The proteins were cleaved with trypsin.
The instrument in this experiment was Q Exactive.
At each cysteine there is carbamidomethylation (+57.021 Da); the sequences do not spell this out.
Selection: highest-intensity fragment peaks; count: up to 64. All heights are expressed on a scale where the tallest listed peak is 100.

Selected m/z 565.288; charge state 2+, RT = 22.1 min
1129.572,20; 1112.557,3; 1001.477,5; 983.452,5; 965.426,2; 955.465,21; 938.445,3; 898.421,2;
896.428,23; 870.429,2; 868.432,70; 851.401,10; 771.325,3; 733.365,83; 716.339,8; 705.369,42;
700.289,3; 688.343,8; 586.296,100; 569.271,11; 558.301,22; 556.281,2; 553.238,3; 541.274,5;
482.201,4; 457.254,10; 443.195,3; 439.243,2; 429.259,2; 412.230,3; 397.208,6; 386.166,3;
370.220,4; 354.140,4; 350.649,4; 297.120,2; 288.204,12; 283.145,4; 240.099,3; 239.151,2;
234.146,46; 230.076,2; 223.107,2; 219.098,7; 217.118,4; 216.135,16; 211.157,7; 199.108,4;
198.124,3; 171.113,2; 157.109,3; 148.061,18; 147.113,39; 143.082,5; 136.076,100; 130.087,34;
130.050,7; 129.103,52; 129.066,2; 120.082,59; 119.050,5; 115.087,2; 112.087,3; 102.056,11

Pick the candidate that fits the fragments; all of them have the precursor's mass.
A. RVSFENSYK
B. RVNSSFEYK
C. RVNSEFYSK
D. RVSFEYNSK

Candidate C.

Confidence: 99%
Ion assignments:
m/z 586.296: b5
m/z 136.076: imm. Y
m/z 733.365: b6
m/z 868.432: a7
m/z 120.082: imm. F
m/z 129.103: y1-H2O
m/z 234.146: y2
m/z 705.369: a6
m/z 147.113: y1
m/z 130.087: y1-NH3
m/z 896.428: b7
m/z 558.301: a5
m/z 955.465: a8
m/z 1129.572: prec
m/z 216.135: y2-H2O
m/z 102.056: imm. E
m/z 569.271: b5-NH3
m/z 457.254: b4
m/z 716.339: b6-NH3
m/z 397.208: y3
m/z 983.452: b8
m/z 370.220: b3
m/z 217.118: y2-NH3
m/z 112.087: imm. R-NH3
m/z 556.281: prec-H2O 2+
m/z 239.151: b2-NH3
m/z 439.243: b4-H2O
m/z 429.259: a4